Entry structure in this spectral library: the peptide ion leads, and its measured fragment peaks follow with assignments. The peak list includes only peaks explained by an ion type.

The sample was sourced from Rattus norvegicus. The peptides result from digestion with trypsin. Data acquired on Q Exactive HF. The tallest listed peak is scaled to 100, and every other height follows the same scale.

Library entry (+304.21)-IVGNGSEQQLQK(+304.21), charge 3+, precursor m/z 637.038
```
(257.124,9) (internal QQ)
(305.214,21) (tag ion)
(390.303,14) (a1)
(418.298,63) (b1)
(451.320,100) (y1)
(517.366,56) (b2)
(561.368,16) (y2-H2O)
(562.351,48) (y2-NH3)
(574.388,22) (b3)
(579.378,89) (y2)
(688.431,34) (b4)
(692.462,57) (y3)
(745.452,60) (b5)
(803.494,9) (y4-NH3)
(804.492,16) (a6)
(814.474,25) (b6-H2O)
(815.464,14) (b6-NH3)
(820.521,12) (y4)
(832.484,51) (b6)
(933.531,11) (a7)
(943.516,17) (b7-H2O)
(961.527,55) (b7)
(1071.573,10) (b8-H2O)
(1089.586,22) (b8)
(1217.645,15) (b9)
```
Assignment confidence: very strong, 99%

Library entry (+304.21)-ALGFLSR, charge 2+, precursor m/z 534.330
```
(112.087,3) (R-NH3 immonium)
(120.081,13) (F immonium)
(158.092,6) (y1-NH3)
(175.119,20) (y1)
(245.124,8) (y2-NH3)
(262.151,2) (y2)
(305.214,4) (tag ion)
(348.256,4) (a1)
(358.208,3) (y3-NH3)
(376.251,10) (b1)
(489.335,3) (b2)
(546.357,14) (b3)
(579.324,4) (y5)
(665.430,6) (a4)
(692.408,5) (y6)
(693.425,22) (b4)
(806.509,8) (b5)
(1067.652,100) (precursor)
```
Assignment confidence: very strong, 99%

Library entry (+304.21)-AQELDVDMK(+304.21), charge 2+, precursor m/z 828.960
```
(305.214,26) (tag ion)
(348.256,14) (a1)
(376.251,43) (b1)
(451.320,35) (y1)
(504.310,24) (b2)
(582.360,75) (y2)
(605.358,10) (a3)
(633.352,51) (b3)
(697.387,44) (y3)
(718.442,6) (a4)
(746.436,32) (b4)
(796.455,49) (y4)
(861.463,100) (b5)
(911.482,16) (y5)
(912.484,18) (y5 iso1)
(960.531,16) (b6)
(1024.566,26) (y6)
(1075.558,90) (b7)
(1153.609,17) (y7)
(1206.599,22) (b8)
(1264.646,11) (y8-NH3)
```
Assignment confidence: very strong, 99%